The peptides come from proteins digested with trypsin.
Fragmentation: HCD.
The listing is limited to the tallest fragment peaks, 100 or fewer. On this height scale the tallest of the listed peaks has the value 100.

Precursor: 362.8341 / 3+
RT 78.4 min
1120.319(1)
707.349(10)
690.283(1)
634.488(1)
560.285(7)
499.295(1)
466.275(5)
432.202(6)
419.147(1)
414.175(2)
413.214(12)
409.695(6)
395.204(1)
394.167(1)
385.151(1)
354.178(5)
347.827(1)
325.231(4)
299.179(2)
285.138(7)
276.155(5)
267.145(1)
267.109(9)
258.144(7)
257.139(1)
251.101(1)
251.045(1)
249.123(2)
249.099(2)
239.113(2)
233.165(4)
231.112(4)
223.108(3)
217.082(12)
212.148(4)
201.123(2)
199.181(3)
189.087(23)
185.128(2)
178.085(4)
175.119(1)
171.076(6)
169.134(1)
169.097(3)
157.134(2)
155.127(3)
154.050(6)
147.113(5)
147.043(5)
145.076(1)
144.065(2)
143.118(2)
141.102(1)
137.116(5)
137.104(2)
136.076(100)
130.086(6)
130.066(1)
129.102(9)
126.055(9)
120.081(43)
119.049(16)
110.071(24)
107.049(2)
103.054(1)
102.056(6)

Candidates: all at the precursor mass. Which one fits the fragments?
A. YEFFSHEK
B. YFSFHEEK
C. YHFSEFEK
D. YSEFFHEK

D
b and y ions matched: 3 for A, 2 for B, 2 for C and 7 for D.

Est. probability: 0.99
Peak identities:
immonium E 102.056
immonium H 110.071
immonium F 120.081
y1-H2O 129.102
y2-NH3++ 130.066
y1-NH3 130.086
immonium Y 136.076
y1 147.113
int SE-CO 189.087
int SE 217.082
a2 223.108
int HE-CO 239.113
int HE-H2O 249.099
b2 251.101
y2-H2O 258.144
int HE 267.109
y2 276.155
y5++ 354.178
y3-H2O 395.204
y6-H2O++ 409.695
y3 413.214
int FHE 414.175
int FFH 432.202
y4 560.285
y5 707.349